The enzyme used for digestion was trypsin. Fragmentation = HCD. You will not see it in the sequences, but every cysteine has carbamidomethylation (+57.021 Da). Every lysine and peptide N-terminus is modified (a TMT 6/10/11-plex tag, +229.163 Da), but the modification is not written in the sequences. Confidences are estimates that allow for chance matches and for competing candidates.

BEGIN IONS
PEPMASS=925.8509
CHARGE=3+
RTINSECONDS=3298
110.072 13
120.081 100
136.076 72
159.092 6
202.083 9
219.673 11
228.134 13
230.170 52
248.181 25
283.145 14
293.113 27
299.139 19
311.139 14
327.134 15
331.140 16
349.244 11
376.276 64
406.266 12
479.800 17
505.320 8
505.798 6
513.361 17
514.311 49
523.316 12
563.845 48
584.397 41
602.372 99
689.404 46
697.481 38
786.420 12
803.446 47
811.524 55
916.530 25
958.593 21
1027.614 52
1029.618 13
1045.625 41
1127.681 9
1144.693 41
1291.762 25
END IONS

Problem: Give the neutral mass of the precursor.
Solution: The value is 2774.531 Da, the product of (m/z − 1.00728) and 3.

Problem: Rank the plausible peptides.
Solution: LGLALNFSVFYYEILNSPEK
Confidence: 0.99
Alternative assignments: nothing close

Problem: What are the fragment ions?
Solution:
  376.276 y1
  505.320 y2
  602.372 y3
  689.404 y4
  803.446 y5
  916.530 y6
  1029.618 y7
  513.361 b3
  584.397 b4
  697.481 b5
  811.524 b6
  958.593 b7
  1045.625 b8
  1144.693 b9
  1291.762 b10
  786.420 y5-17
  1027.614 b8-18
  202.083 int. NS
  228.134 int. LN
  283.145 int. FY-28
  293.113 int. YE
  299.139 int. YY-28
  311.139 int. FY
  327.134 int. YY
  120.081 immonium F
  136.076 immonium Y
  230.170 whole tag